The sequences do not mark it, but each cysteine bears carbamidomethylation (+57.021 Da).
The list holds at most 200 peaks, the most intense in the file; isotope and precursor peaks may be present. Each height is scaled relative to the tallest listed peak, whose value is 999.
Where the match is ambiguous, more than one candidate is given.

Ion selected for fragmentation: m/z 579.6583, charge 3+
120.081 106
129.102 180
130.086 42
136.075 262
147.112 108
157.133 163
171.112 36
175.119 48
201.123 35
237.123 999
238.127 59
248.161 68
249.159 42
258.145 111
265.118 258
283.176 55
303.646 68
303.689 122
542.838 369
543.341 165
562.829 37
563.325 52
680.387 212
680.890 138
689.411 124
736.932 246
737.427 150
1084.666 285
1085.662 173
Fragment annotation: y1 +K 147.112; y2 +T 248.161; y6 689.411; y10 1084.666; y10(2+) 542.838; y13(2+) +GSM 680.387; y14(2+) +I 736.932; b2 +TY 265.118; y1-H2O 129.102; y1-NH3 130.086; a2 237.123; int(IG) 171.112; int(SL) 201.123; int(IGS) 258.145; int(PGK) 283.176; immonium Y 136.075; a2+i 238.127; y10(2+)+i 543.341; y13(2+)+i 680.890; y14(2+)+i 737.427; y10+i 1085.662
Possible sequences:
* TYIGSMPGKILQSLTK [90%]
Molecular formula: C78H133N19O23S; Calculated monoisotopic mass: 1735.9542 Da; Bond coverage: 6 of 15; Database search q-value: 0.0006; Measured neutral mass: 1735.953 Da

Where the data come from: This sample is of Burkholderia sp. H5.7(2011) origin. Recorded for this sample: strain: SRS-46; genome: SAMN08567954; material: cells; treatment: uranyl nitrate; dose: 1000 µM uranium; time: 1 day; medium: 4 M medium with 0.04% yeast extract. Proteolytic enzyme: trypsin. The instrument was Q Exactive.